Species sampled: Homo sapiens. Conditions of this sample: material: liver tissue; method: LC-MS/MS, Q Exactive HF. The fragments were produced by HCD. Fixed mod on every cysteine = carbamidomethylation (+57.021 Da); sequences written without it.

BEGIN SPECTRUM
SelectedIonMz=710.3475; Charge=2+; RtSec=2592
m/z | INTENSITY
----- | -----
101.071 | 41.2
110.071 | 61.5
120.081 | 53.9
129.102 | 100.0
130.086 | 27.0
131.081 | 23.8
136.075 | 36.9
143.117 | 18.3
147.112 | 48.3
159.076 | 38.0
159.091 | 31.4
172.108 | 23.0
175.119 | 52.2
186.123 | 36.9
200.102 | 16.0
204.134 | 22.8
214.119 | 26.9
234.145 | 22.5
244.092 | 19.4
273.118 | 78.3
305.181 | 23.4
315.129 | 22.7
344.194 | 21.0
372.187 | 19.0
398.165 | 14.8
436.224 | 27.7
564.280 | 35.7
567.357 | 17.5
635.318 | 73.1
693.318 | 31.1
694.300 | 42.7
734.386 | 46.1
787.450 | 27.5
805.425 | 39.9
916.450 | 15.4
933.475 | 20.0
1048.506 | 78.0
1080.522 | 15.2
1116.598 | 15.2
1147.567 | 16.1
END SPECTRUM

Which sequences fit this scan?
SANVDQAVAGAMASK (secure)

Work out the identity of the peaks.
101.071 Imm-Q, 129.102 y1-H2O, 130.086 y1-NH3, 131.081 a2, 147.112 y1, 159.076 b2, 172.108 internal QA-CO, 186.123 internal NV-CO, 200.102 internal QA, 214.119 internal NV, 234.145 y2, 244.092 internal DQ, 273.118 b3, 305.181 y3, 315.129 internal DQA, 344.194 a4, 372.187 b4, 436.224 y4, 564.280 y6, 635.318 y7, 734.386 y8, 805.425 y9, 916.450 y10-NH3, 933.475 y10, 1048.506 y11, 1147.567 y12

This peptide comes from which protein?
Succinate-semialdehyde dehydrogenase, mitochondrial (ALDH5A1, P51649), residues 318 to 332.

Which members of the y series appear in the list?
y1, y2, y3, y4, y6, y7, y8, y9, y10, y11 and y12.

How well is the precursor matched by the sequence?
m/z (calc) = 710.3485; error = -1.4 ppm.

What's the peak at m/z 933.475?
m/z 933.475 is labelled y10, which refers to the last 10 residues (QAVAGAMASK), charge 1+.